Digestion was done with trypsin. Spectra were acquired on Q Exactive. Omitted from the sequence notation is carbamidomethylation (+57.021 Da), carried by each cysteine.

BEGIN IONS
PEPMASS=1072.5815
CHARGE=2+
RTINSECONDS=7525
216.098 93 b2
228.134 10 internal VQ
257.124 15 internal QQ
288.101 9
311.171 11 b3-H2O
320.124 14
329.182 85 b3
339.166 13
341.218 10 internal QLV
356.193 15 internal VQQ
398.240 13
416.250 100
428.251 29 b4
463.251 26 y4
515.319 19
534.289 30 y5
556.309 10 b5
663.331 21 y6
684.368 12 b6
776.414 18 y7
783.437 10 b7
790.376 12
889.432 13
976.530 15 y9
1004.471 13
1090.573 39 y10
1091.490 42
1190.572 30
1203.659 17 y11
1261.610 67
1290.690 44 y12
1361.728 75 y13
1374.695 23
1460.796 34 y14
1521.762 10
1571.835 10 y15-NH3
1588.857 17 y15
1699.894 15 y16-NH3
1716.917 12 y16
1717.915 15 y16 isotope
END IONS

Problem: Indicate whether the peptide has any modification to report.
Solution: No modification to report.

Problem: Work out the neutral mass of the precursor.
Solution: Mass (neutral) 2143.148 Da, computed as (m/z − 1.00728) × 2.

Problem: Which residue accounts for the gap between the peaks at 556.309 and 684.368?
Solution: The residue matching the gap of 128.059 is glutamine (Q), residue mass 128.059.

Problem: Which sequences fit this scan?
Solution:
#1 SQLVQQVASINSLLEASQTK	0.99
Apparently also in the isolation window: MSSFGDFIAVSDVCDVPTAK [z=2] - y4 416.250, y5 515.319, y7 790.376, y9 1004.471, y11 1190.572, y12 1261.610, y13 1374.695, y14 1521.762